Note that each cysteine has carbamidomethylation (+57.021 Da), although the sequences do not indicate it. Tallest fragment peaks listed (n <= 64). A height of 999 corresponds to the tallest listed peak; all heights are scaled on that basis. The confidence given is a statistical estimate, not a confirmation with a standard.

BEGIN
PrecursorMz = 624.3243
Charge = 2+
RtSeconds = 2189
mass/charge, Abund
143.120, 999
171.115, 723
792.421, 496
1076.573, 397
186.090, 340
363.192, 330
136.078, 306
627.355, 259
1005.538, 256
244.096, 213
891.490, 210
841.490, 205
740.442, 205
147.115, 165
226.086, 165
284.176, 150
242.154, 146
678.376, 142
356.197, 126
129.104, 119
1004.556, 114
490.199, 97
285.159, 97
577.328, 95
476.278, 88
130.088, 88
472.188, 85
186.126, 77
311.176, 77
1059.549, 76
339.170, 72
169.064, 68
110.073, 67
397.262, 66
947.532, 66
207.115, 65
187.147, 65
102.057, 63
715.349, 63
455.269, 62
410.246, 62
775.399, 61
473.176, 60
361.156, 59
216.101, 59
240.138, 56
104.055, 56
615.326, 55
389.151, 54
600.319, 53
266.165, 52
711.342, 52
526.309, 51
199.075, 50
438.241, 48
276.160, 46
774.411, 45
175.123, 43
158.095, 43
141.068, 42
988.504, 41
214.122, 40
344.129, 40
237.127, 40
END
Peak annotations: y1 147.115; y2 284.176; y3 397.262; y4 526.309; y5 627.355; y6 740.442; y7 841.490; y8 1004.556; b2 244.096; y1-H2O 129.104; y1-NH3 130.088; y2-H2O 266.165; b2-H2O 226.086; b3-H2O 389.151; b4-H2O 490.199; a1 102.057; a2 216.101; precursor-H2O++ 615.326; Imm-H 110.073; Imm-Y 136.078
Hits: {"ENYTITELHK": "99%"}
Mods: none
Formula: C55H86N14O19
Calculated mass: 1246.6194 Da
Backbone bonds with an ion: 8 of 9
Precursor neutral mass: 1246.634 Da
Residues the ladder does not order: E1-N2
Probable co-eluting peptide: AVANVNTTISEK/2 at m/z 623.85, with b2 171.115; b3 242.154; y2 276.160; b4 356.197; y3 363.192; b5 455.269; y4 476.278; y5 577.328; y6 678.376; y7 792.421; y8 891.490; y9 1005.538; y10 1076.573

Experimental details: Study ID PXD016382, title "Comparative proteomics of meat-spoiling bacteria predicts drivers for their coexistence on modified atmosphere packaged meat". Experimental condition: material: bacterial cells; medium: meat simulation medium; time: exponential growth phase. The digesting enzyme was trypsin. These are HCD spectra acquired on Q Exactive HF-X.